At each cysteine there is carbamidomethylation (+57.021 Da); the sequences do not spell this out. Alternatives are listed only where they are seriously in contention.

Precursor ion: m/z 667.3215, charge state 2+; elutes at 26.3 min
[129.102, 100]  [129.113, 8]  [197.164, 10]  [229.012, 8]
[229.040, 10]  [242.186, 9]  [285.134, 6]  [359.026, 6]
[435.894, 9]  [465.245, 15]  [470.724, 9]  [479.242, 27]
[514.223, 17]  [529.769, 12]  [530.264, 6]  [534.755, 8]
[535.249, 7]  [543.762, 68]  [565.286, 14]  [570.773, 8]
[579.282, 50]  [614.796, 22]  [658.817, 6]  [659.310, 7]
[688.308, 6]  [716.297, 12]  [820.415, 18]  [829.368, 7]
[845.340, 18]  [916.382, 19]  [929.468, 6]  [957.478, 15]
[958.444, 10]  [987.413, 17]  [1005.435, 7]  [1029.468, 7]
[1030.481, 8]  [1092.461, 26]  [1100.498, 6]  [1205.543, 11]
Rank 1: KLSSEQFHEAAS
ID confidence: near certain, 99%
Other candidates: none found
Mods: none | Formula: C57H88N16O21 | Monoisotopic mass: 1332.6310 Da | Precursor error: -1.9 ppm | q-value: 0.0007 | From protein: MICOS complex subunit MIC25 (CHCHD6, Q9BRQ6) | Observed mass: 1332.628 Da | Order taken from the database: S4-F7
Annotated peaks: 242.186 b2 | 285.134 FH internal | 470.724 b8-NH3++ | 479.242 b8++ | 514.223 y5 | 534.755 b9-H2O++ | 535.249 b9-NH3++ | 543.762 b9++ | 570.773 b10-NH3++ | 579.282 b10++ | 614.796 b11++ | 658.817 parent-NH3++ | 820.415 b7 | 957.478 b8 | 987.413 y9-H2O | 1005.435 y9 | 1092.461 y10 | 1205.543 y11

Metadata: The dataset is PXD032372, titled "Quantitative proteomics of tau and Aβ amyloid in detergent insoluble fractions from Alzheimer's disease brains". Species sampled: Homo sapiens. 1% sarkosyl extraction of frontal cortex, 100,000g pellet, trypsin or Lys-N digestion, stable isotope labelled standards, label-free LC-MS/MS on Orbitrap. The sample: material: frontal cortex; clinical group: Alzheimer's disease. The peptides come from proteins digested with Lys-N. Setup: Orbitrap Eclipse, HCD.